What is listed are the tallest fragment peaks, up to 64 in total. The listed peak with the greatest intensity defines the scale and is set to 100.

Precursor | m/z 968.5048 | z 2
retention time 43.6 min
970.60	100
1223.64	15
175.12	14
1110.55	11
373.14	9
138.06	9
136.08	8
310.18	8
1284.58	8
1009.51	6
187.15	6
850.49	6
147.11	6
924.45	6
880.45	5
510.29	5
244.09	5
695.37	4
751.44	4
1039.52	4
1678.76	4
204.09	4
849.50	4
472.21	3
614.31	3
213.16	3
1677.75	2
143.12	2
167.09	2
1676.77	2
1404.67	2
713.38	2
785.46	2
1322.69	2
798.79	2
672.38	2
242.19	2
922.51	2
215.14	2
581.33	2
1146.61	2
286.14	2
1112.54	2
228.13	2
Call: LKNEEVITEGGANASLYK (99%)
Monoisotopic mass: 1934.9949 Da; Cleavages seen: 11 of 17; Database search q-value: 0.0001
Marked peaks:
* 136.08 = immonium Y
* 147.11 = y1
* 242.19 = b2
* 244.09 = EGG internal
* 310.18 = y2
* 373.14 = NEE internal
* 472.21 = NEEV internal
* 510.29 = y4
* 581.33 = y5
* 614.31 = b5
* 695.37 = y6
* 713.38 = b6
* 880.45 = y9
* 1009.51 = y10
* 1039.52 = b9-NH3
* 1110.55 = y11
* 1223.64 = y12
* 1322.69 = y13

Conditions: Sample organism: Arabidopsis thaliana. Experimental condition: strain: Col-0; material: roots; treatment: naphthyl acetic acid; dose: 5 µM; time: 3 days after treatment (17 days growth); medium: 0.3x Murashige and Skoog, 1% sucrose, liquid; extract: anti-GFP co-immunoprecipitation of crosslinked microsomes. Enzyme: trypsin. Spectrometer: Q Exactive.